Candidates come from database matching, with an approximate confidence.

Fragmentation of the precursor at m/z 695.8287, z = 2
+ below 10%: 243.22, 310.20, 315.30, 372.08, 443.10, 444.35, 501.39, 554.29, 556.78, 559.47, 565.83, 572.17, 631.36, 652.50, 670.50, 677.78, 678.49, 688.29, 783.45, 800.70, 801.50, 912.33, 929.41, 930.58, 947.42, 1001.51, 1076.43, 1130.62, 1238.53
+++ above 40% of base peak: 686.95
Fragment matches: parent-H2O²⁺ 686.95, y6 801.50, y3 444.35, y8 1001.51, y4 559.47, y7 930.58, y2 315.30, y9²⁺ 565.83, y8²⁺ 501.39, y10²⁺ 631.36, b4-H2O 443.10, y5-H2O 670.50, y9-H2O²⁺ 556.78, b5-H2O 572.17, b10 1238.53, b8 947.42, b9 1076.43, b8-H2O 929.41, y6-H2O 783.45
Top hit: EMEAELEDER[+6.0201]K[+6.0201] - 0.99
Formula: C43[13C]12H91N15O24S | Error: -4.0 ppm | Bonds covered: 9 of 10 | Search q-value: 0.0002 | Source protein: Myosin-9 (Myh9, Q8VDD5) | Position in protein: 1593-1603 | Protein's organism: Mus musculus | Neutral mass: 1389.643 Da

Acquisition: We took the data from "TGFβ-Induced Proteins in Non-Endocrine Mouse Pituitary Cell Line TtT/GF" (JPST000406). Sample from Mus musculus. Sample details: strain: TtT/GF; material: cultured cells; silac mix: vehicle (light) and TGFβ (heavy); fraction: fraction 2. enzyme=trypsin. Instrument of acquisition: LTQ Orbitrap. Fragments were measured at unit resolution, so match them within 0.5 m/z.